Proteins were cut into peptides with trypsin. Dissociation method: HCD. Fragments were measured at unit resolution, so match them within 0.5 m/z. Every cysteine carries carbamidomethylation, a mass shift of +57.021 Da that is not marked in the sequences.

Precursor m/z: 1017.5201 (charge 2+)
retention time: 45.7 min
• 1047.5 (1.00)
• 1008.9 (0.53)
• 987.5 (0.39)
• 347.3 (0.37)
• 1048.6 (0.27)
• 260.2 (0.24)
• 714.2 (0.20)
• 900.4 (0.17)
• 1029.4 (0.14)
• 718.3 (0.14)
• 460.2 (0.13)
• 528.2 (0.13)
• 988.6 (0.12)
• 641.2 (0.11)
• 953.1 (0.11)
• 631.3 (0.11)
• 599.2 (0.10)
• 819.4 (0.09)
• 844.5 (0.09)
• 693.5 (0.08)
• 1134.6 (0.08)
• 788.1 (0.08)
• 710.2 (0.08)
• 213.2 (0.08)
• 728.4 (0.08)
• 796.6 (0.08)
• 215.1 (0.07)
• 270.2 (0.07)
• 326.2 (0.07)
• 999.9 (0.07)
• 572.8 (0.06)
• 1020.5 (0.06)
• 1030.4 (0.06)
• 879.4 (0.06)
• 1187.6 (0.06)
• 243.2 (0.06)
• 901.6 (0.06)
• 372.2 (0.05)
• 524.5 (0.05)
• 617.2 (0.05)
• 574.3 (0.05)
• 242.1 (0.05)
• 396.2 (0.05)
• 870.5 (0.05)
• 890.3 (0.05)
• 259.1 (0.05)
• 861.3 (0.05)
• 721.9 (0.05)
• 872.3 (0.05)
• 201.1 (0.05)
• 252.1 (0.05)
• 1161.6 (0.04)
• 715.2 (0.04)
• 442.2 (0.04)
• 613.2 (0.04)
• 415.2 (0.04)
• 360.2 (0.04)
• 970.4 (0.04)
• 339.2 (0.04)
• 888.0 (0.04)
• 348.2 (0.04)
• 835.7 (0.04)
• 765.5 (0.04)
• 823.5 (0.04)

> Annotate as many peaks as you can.
215.1 a2
242.1 y2-H2O
260.2 y2
347.3 y3
415.2 a4
442.2 y4-H2O
460.2 y4
574.3 y5
599.2 b5
613.2 y6-H2O
631.3 y6
714.2 b6
715.2 b6 13C
718.3 y7
819.4 y8
844.5 b15(2+)
900.4 b7
953.1 y17(2+)
970.4 y10-NH3
987.5 y10
988.6 y10 13C
1008.9 prec-H2O(2+)
1029.4 b8-H2O
1047.5 b8
1048.6 b8 13C
1134.6 y11

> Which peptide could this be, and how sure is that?
ELAERDWFPATSGNLSIK
Est. probability: 99%

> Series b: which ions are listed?
b5, b6, b7, b8 and b15.

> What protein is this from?
Methylthioribulose-1-phosphate dehydratase (mtnB, O31668), residues 17 to 34.

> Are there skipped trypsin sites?
Number missed: 1, directly after R5.

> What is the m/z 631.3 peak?
m/z 631.3, ion y6, the last 6 residues (GNLSIK), charge 1+.